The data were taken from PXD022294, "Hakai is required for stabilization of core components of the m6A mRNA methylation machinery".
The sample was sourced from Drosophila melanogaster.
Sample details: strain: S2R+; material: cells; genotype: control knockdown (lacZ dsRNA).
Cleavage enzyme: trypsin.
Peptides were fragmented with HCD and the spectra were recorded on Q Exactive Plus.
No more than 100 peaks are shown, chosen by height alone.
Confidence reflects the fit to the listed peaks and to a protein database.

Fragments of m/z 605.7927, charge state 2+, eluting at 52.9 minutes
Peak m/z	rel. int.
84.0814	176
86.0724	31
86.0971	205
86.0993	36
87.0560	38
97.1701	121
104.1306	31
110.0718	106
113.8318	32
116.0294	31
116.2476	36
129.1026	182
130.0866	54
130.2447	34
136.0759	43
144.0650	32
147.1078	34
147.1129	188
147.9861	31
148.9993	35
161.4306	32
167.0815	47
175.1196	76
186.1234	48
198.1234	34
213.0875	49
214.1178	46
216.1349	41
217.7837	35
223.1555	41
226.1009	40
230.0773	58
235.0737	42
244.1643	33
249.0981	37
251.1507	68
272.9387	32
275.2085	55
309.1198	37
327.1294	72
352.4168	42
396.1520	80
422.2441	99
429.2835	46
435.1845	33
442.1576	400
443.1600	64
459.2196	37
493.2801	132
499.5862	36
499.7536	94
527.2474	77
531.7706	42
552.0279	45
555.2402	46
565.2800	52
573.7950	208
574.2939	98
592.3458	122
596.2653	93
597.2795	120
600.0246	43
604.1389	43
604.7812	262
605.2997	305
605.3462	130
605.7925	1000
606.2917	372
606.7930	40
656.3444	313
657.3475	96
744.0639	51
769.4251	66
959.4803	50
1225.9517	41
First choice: [-17.0265]-QTNDIYAM[+15.9949]KK (99%)
PTMs: cyclisation to pyroglutamate on the N-terminus and oxidation on M8
Mass error: +0.7 ppm
Explained intensity: 63%
Bond coverage: 8 of 9
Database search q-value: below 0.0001
From protein: non-specific serine/threonine protein kinase (sti, M9PI41)
Residues: 134-143
Organism: Drosophila melanogaster
Fragment matches: 84.0814: imm K-NH3; 86.0971: imm L/I; 87.0560: imm N; 129.1026: y1-H2O; 130.0866: y1-NH3; 136.0759: imm Y; 147.1129: y1; 213.0875: b2; 230.0773: int. ND; 275.2085: y2; 309.1198: b3-H2O; 327.1294: b3; 422.2441: y3; 429.2835: y4-CH4SO; 442.1576: b4; 443.1600: b4+i; 493.2801: y4; 499.7536: y8^2; 527.2474: a5; 555.2402: b5; 573.7950: p-CH4SO^2; 574.2939: p-CH4SO^2+i; 592.3458: y5-CH4SO; 597.2795: p-NH3^2; 605.7925: p^2; 606.2917: p^2+i; 606.7930: p^2+2i; 656.3444: y5; 657.3475: y5+i; 769.4251: y6